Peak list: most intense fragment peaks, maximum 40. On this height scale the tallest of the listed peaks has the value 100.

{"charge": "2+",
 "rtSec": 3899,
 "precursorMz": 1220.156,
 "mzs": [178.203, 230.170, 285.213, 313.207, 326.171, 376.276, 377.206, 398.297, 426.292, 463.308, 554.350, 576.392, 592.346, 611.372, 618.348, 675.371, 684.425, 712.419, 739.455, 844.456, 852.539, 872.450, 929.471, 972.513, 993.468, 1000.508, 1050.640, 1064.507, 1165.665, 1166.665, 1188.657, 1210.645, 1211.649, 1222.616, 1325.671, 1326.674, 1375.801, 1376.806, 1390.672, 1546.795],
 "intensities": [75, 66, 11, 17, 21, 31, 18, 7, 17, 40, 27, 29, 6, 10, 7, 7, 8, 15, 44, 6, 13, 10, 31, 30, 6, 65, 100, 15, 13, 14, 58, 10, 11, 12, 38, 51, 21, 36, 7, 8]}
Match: (+229.16)-M(+15.99)LQGTC(+57.02)GAPIDPTIYLSK(+229.16)
Reliability: 99%
PTMs: a TMT 6/10/11-plex tag on the N-terminus, oxidation on M1, carbamidomethylation on C6 and a TMT 6/10/11-plex tag on K18; Calculated mass: 2438.2955 Da; Explained intensity: 72%; Backbone bonds with an ion: 12 of 17; Source protein: Cytochrome P450 2A12 (Cyp2a12, P56593); Species: Mus musculus; Stretches of unproven order: L2-Q3, T5-G7, P9-I10, P12-T13
Annotation: 376.28: y1 +K(+229.16), 463.31: y2 +S, 576.39: y3 +L, 739.46: y4 +Y, 852.54: y5 +I, 1050.64: y7 +PT, 1165.67: y8 +D, 1375.80: y10 +PI, 377.21: b1 +(+229.16)-M(+15.99), 618.35: b3 +LQ, 675.37: b4 +G, 993.47: b7 +TC(+57.02)G, 1064.51: b8 +A, 426.29: b2-CH4SO, 554.35: b3-CH4SO, 611.37: b4-CH4SO, 712.42: b5-CH4SO, 872.45: b6-CH4SO, 929.47: b7-CH4SO, 1000.51: b8-CH4SO, 1210.65: b10-CH4SO, 1325.67: b11-CH4SO, 1211.65: p-NH3(2+), 326.17: int PID, 230.17: tag ion, 1166.67: y8+i, 1326.67: b11-CH4SO+i

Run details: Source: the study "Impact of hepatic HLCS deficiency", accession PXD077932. Biological source: Mus musculus. Recorded for this sample: run type: fraction series; material: liver; genotype: Hlcs floxed; time: 24 h fasted; tmt mix: eGFP-injected control and iCre-injected Hlcs liver knockout; fraction: 9. Proteins were digested with trypsin. Instrument used: Orbitrap Fusion Lumos. Fragmentation used: HCD.